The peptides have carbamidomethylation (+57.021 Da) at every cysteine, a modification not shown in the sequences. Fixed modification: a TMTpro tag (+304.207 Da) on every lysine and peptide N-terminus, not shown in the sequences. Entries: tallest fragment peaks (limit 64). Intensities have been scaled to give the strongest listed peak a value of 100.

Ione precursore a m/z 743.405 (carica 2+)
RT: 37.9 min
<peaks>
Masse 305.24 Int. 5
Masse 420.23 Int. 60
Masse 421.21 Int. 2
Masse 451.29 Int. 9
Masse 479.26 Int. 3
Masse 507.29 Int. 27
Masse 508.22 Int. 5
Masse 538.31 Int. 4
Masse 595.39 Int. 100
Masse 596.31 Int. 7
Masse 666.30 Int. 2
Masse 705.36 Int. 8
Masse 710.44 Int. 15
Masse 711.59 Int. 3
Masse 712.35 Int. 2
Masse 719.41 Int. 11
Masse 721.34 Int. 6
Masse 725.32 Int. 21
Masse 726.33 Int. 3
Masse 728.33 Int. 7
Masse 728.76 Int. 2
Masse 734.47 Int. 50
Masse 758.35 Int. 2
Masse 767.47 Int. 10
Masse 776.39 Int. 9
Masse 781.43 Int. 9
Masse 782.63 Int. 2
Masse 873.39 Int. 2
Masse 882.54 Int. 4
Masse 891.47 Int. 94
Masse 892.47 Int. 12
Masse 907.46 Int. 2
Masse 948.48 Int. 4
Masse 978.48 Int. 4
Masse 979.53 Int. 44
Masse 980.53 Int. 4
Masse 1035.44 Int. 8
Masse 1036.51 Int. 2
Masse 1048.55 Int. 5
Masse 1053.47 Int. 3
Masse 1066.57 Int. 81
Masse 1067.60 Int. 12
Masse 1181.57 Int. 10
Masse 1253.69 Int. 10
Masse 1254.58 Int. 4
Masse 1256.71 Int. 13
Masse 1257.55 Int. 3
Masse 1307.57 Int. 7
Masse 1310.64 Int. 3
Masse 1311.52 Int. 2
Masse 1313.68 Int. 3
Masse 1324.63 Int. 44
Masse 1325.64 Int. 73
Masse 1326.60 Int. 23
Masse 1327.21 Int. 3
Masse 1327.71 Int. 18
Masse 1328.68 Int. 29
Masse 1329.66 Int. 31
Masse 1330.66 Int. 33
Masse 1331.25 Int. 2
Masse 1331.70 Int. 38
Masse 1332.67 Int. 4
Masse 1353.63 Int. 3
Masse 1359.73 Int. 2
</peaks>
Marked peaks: [(420.23, "b1"), (421.21, "b1 M+1"), (451.29, "y1"), (479.26, "a2"), (507.29, "b2"), (666.30, "y4"), (719.41, "b4"), (734.47, "precursor-H2O²⁺"), (767.47, "y5"), (882.54, "y6"), (907.46, "b6"), (978.48, "b7"), (979.53, "y7"), (980.53, "y7 M+1"), (1035.44, "b8"), (1036.51, "b8 M+1"), (1048.55, "y8-H2O"), (1066.57, "y8"), (1067.60, "y8 M+1")]
ID: DSPDTSAGK
Conf.: fair, 75%
Also possible: DSPDTASGK (speculative, 25%)
Precursor neutral mass: 1484.795 Da

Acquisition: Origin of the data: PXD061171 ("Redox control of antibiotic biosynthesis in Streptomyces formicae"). Taxon: Streptomyces formicae. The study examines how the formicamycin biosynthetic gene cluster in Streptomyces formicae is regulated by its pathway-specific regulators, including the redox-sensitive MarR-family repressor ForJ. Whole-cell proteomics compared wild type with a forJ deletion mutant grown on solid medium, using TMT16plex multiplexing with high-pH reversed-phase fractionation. The sample: material: whole-cell biomass; medium: SFM agar; time: 5 days growth. Protease used: trypsin. Acquired on Orbitrap Eclipse with CID. The fragment scans are low resolution (about ±0.5 m/z).